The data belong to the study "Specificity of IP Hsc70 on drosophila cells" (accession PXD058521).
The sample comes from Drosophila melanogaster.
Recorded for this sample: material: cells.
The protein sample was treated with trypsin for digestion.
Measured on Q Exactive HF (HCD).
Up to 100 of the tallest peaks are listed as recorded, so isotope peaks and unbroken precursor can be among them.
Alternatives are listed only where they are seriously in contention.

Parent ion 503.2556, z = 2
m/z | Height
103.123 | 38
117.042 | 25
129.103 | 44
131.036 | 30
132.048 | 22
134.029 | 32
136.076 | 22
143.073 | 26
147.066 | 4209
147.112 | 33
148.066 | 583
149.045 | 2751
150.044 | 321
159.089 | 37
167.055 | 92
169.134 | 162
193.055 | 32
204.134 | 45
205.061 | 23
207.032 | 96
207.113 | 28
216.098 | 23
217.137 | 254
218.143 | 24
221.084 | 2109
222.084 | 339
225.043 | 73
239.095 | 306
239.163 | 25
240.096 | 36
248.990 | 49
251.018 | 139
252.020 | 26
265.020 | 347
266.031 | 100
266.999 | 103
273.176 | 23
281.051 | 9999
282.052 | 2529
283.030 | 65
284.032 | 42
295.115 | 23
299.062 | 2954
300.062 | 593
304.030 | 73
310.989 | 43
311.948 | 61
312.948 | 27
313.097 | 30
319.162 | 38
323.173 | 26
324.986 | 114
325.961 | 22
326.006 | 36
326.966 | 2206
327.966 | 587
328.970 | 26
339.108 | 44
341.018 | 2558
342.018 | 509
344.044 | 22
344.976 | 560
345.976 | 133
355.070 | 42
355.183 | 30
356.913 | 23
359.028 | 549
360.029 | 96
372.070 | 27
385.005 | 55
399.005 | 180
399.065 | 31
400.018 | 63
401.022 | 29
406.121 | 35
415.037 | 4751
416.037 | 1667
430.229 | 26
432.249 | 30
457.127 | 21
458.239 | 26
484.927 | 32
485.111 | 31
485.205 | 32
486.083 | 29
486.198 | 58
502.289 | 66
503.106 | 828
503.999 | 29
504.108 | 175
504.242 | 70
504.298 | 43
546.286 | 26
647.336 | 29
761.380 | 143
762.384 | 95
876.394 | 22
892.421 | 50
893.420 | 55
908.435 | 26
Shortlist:
#1 IMNTNIDGK | 60%
Precursor neutral mass: 1004.497 Da
What each peak is: 129.103 -> y1-H2O, 147.112 -> y1, 204.134 -> y2, 217.137 -> a2, 319.162 -> y3, 432.249 -> y4, 546.286 -> y5, 647.336 -> y6, 761.380 -> y7, 762.384 -> y7 M+1, 892.421 -> y8, 893.420 -> y8 M+1